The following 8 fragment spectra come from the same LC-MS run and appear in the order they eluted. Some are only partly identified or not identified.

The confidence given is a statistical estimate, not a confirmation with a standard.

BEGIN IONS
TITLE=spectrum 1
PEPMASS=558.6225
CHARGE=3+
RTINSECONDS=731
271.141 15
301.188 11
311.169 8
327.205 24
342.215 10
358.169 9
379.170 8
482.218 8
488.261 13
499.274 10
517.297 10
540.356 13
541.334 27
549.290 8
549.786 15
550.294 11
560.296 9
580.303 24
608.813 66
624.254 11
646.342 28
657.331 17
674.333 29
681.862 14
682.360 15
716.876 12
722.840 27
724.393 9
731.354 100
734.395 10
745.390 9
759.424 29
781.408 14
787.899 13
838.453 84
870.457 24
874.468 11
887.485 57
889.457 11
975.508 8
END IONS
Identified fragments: {"838.45": "y8", "975.51": "y9 +H", "488.26": "y9(2+)", "580.30": "y11(2+) +PS", "608.81": "y12(2+) +G", "674.33": "y13(2+) +M", "731.35": "y14(2+) +N", "787.90": "y15(2+) +I", "327.21": "b3 +VIN", "722.84": "y14-NH3(2+)", "379.17": "GPSH internal"}
Proposed sequence: VINMGPSHPATHGTVR 90%
Mods: none
Matched intensity: 48%
Peptide ends: one end was not made by the enzyme

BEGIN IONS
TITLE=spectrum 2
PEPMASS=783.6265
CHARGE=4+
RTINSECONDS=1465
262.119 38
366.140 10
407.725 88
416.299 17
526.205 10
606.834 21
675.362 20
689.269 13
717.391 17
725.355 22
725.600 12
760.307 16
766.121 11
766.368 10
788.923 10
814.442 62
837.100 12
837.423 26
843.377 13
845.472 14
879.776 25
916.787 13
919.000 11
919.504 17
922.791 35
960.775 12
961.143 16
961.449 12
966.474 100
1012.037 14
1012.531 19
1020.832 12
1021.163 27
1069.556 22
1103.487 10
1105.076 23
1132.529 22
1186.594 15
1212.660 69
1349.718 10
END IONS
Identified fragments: {"416.30": "y3 +KLR", "717.39": "y6 +GED", "814.44": "y7 +P", "407.73": "y7(2+)", "1212.66": "y11", "606.83": "y11(2+)", "1349.72": "y12 +H", "675.36": "y12(2+)", "788.92": "y14(2+) +QV", "845.47": "y15(2+) +I", "919.00": "y16(2+) +F", "1012.04": "y18(2+) +GE", "1069.56": "y19(2+) +N[Deamidated]", "1105.08": "y20(2+) +A", "1186.59": "y21(2+) +Y", "837.10": "y22(3+) +H", "879.78": "y24(3+) +GA", "922.79": "y25(3+) +E", "966.47": "y26(3+) +M", "1020.83": "y27(3+) +Y", "760.31": "b7", "919.50": "y16(2+) M+1", "1012.53": "y18(2+) M+1", "1021.16": "y27(3+) M+1"}
Proposed sequence: AYMEGAHYAN[Deamidated]GEFIQVHPTSIPGEDKLR 95%
Mods: deamidation on N10
Matched intensity: 73%

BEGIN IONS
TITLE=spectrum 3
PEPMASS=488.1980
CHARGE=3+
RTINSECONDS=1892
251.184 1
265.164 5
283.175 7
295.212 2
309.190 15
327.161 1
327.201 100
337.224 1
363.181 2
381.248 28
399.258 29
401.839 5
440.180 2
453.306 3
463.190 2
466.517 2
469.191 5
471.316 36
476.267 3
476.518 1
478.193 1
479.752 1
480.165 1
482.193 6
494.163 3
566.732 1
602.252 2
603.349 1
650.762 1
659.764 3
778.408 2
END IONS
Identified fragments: {"363.18": "y3 +MGR", "476.27": "y4 +L", "566.73": "y10(2+)", "602.25": "y11(2+) +A", "401.84": "y11(3+)", "659.76": "y12(2+) +D", "440.18": "y12(3+)", "469.19": "y13(3+) +S", "650.76": "y12-H2O(2+)", "482.19": "parent-H2O(3+)"}
Proposed sequence: GSDAGMVMAELMGR with a calcium ion in place of two protons (+37.947 Da) (unlocalised) 40% / something unlisted 60%

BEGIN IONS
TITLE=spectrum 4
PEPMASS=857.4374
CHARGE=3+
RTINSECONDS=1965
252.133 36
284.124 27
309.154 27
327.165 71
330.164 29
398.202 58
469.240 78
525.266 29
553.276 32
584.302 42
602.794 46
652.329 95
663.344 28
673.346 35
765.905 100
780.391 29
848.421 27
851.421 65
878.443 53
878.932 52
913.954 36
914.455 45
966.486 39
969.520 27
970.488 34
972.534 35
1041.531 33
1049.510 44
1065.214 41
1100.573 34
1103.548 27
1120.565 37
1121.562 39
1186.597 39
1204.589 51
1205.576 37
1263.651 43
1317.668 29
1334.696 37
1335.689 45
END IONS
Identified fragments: {"584.30": "y6", "966.49": "y10", "330.16": "b3 +SEL", "1121.56": "b11", "1335.69": "b13 +TL", "469.24": "y5-H2O", "1120.57": "y12-H2O", "1103.55": "b11-H2O", "1204.59": "b12-H2O", "1205.58": "b12-NH3", "1317.67": "b13-H2O", "851.42": "parent-H2O(3+)", "284.12": "APD internal", "309.15": "PTQ-H2O internal", "327.17": "PTQ internal", "398.20": "PTQA internal"}
Proposed sequence: SELGQGTTFTVTLPTAPDAVPTQAAP 60% / something unlisted 40%

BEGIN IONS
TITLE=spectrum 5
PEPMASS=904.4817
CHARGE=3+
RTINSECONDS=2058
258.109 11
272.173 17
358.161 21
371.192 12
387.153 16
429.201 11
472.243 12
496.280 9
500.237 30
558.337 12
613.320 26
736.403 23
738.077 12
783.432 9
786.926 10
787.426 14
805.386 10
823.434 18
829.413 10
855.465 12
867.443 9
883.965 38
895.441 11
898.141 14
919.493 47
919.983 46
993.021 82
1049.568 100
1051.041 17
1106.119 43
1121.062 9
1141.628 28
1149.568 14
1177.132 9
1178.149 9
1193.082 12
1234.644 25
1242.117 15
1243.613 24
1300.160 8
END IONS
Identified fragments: {"558.34": "y6", "736.40": "y14(2+)", "786.93": "y15(2+) +T", "855.47": "y16(2+) +H", "883.97": "y17(2+) +G", "993.02": "y19(2+) +FA", "1049.57": "y20(2+) +L", "1106.12": "y21(2+) +I", "1141.63": "y22(2+) +A", "1177.13": "y23(2+) +A", "1234.64": "y24(2+) +D", "358.16": "b3 +LED", "429.20": "b4 +A", "500.24": "b5 +A", "613.32": "b6 +I", "919.49": "b17(2+)", "472.24": "a5", "898.14": "parent-H2O(3+)", "258.11": "DAA internal", "371.19": "DAAI internal", "387.15": "EDAA internal", "787.43": "y15(2+) M+1"}
Proposed sequence: LEDAAILFAGHTPRPFTTVDVLGGGR picked at isotope +1 90%
Mods: none
Matched intensity: 70%

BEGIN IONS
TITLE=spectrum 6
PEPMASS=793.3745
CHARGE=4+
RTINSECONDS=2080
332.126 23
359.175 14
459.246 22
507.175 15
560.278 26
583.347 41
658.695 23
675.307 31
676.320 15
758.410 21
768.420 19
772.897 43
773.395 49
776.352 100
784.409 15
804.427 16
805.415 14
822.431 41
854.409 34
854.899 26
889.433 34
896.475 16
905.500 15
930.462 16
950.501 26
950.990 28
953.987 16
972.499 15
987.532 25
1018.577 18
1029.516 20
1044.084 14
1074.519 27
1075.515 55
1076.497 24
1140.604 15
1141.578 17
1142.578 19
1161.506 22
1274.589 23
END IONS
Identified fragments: {"560.28": "y4", "675.31": "y5 +D", "776.35": "y6 +T", "889.43": "y7 +L", "905.50": "b8", "1018.58": "b9 +L", "772.90": "b14(2+)", "822.43": "b15(2+) +V", "1075.52": "b19(2+)", "507.18": "FDED internal", "773.40": "b14(2+) M+1"}
Proposed sequence: LFHTVLGHLPEGENVFDEDMLTDQQER picked at isotope +1 90%
Mods: none
Matched intensity: 41%

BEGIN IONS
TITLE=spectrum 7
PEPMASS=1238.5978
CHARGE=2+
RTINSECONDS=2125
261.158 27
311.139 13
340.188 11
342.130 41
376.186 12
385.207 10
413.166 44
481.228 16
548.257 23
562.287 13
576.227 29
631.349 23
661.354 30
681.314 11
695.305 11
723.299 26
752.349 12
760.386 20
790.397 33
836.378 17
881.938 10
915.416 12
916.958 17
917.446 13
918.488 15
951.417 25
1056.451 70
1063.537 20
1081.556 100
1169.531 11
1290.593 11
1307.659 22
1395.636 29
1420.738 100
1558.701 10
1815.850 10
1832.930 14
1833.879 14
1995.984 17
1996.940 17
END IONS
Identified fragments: {"481.23": "y4", "1056.45": "y9", "1169.53": "y10 +L", "1395.64": "y12 +PE", "1558.70": "y13 +Y", "1815.85": "y15 +EK", "385.21": "b4", "661.35": "b6 +YL", "790.40": "b7 +E", "918.49": "b8 +K", "1081.56": "b9 +Y", "1307.66": "b11 +PE", "1420.74": "b12 +L", "1832.93": "b16", "916.96": "b16(2+)", "1995.98": "b17 +Y", "1063.54": "b9-H2O", "261.16": "FL internal", "311.14": "YF internal", "340.19": "PEL internal", "342.13": "PED internal", "376.19": "FLD internal", "413.17": "PEDA internal", "576.23": "PEDAY internal", "681.31": "PELPED internal", "723.30": "PEDAYF internal"}
Proposed sequence: AVVDYLEKYPELPEDAYFLDS 90%
Mods: none
Matched intensity: 77%
Peptide ends: one end was not made by the enzyme

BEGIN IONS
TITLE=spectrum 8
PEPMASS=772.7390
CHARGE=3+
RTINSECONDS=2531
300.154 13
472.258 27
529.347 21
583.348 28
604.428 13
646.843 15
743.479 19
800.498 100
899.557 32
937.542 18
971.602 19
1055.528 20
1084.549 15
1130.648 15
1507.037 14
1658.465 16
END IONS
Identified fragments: {"529.35": "y4", "743.48": "y6 +TL", "800.50": "y7 +G", "899.56": "y8 +V", "1130.65": "y10 +C[Carbamidomethyl]A", "300.15": "b3 +EGL", "583.35": "b6 +ALV", "1055.53": "b11"}
Proposed sequence: EGLALVN[Deamidated]GTQAMC[Carbamidomethyl]AVGTLLQLR 85% / EGLALVNGTQ[Deamidated]AMC[Carbamidomethyl]AVGTLLQLR 5%
Mods: deamidation on N7 and carbamidomethylation on C13
Matched intensity: 65%

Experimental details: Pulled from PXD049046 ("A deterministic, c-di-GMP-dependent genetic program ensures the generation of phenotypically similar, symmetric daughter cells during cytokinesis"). The sample was taken from Myxococcus xanthus. Protease: trypsin. The instrument in this experiment was Orbitrap Exploris 480; ions were fragmented by HCD.